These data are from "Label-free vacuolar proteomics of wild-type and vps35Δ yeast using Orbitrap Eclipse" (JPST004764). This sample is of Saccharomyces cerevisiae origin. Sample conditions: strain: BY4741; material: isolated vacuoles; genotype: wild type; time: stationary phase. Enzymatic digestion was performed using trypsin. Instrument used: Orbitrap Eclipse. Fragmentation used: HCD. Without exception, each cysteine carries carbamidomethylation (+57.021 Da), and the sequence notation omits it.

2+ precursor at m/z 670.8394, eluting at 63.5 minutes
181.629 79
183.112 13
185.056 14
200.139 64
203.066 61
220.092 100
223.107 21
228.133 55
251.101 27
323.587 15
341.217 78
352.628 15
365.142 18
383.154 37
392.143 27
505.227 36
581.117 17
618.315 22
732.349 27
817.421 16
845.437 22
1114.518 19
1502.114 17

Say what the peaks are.
220.09 (y2), 383.15 (y3), 228.13 (b2), 341.22 (b3), 732.35 (b6), 845.44 (b7), 203.07 (y2-NH3), 365.14 (y3-H2O), 200.14 (a2), 223.11 (YS-CO internal), 251.10 (YS internal), 392.14 (FED internal), 505.23 (IFED internal)

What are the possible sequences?
NLIFEDLIYSN - 99%

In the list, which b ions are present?
b2, b3, b6 and b7.

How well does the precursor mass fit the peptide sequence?
The calculated m/z is 670.8403, so the error is -1.3 ppm.

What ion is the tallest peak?
The peak at m/z 220.092 is the ion y2, which here means the last 2 residues (SN), charge 1+.